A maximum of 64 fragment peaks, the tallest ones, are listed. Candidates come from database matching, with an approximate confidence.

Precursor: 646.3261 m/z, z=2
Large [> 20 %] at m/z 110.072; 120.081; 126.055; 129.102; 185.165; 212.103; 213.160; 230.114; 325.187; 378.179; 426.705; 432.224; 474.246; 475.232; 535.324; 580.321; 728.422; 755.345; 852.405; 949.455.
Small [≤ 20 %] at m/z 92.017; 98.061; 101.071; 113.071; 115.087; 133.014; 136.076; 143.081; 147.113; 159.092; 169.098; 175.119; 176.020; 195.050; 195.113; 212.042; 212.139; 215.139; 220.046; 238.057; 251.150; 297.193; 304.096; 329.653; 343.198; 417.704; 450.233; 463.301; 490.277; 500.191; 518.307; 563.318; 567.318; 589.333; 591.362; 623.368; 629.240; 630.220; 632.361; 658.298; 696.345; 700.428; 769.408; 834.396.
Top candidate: (+43.01)-VSLPPPPPEC(+57.02)R
How sure: 0.85
Modifications: carbamylation on the N-terminus and carbamidomethylation on C10
Precursor error: -1.1 ppm
Share of listed intensity explained: 42%
Bonds covered: 7 of 10
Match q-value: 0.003
Precursor neutral mass: 1290.638 Da
Stretches of unproven order: P7-C10
Peak assignments: 475.232 y(8)++, 949.455 y(8), 426.705 y(7)++, 378.179 y(6)++, 212.103 b(2)-H2O, 230.114 b(2), 325.187 b(3)-H2O, 852.405 y(7), 755.345 y(6), 417.704 y(7)-H2O++, 143.081 b(1), 195.113 int PP, 329.653 y(5)++, 343.198 b(3), 175.119 y(1), 115.087 a(1), 658.298 y(5), 834.396 y(7)-H2O

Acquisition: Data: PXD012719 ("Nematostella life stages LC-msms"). The analysed material came from Nematostella vectensis. Proteins were subjected to digestion with trypsin. Setup: Q Exactive, HCD.